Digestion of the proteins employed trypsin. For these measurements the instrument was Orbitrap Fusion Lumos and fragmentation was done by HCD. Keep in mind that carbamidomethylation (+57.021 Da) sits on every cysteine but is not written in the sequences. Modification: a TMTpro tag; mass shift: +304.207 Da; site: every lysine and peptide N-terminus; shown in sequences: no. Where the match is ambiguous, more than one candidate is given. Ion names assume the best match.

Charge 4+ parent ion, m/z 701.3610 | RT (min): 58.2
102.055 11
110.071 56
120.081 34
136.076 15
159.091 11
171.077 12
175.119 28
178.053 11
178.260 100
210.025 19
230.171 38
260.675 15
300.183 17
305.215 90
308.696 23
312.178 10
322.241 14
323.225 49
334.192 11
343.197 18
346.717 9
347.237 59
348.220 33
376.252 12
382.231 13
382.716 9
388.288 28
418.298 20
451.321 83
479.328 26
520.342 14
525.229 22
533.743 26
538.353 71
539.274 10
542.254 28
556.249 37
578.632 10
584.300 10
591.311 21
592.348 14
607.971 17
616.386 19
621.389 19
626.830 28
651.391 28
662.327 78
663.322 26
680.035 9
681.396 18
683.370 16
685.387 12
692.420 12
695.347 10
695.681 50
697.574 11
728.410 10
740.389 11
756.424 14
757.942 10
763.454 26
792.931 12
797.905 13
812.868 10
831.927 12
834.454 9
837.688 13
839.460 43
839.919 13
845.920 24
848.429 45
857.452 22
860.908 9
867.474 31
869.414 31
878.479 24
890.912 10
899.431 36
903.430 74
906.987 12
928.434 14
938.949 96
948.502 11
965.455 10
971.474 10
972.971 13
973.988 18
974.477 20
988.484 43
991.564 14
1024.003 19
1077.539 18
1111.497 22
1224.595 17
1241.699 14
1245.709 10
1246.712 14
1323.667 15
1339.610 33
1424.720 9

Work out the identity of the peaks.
[(938.949, "b15++"), (305.215, "tag ion"), (451.321, "y1"), (903.430, "b14++"), (538.353, "y2"), (110.071, "imm(H)"), (988.484, "b16++"), (120.081, "imm(F)"), (845.920, "b13++"), (1024.003, "b17++"), (621.389, "y3-CH4SO"), (1077.539, "b8"), (343.197, "y3++"), (1224.595, "b9"), (1323.667, "b10"), (260.675, "y2-H2O++"), (520.342, "y2-H2O"), (756.424, "y4"), (376.252, "b1"), (685.387, "y3"), (102.055, "imm(E)"), (948.502, "b7"), (334.192, "y3-H2O++"), (1424.720, "b11")]

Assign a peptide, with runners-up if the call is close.
1. ATGEADVEFVTHEDAVAAM(+15.99)SK (0.99)

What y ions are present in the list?
y1, y2, y3 and y4.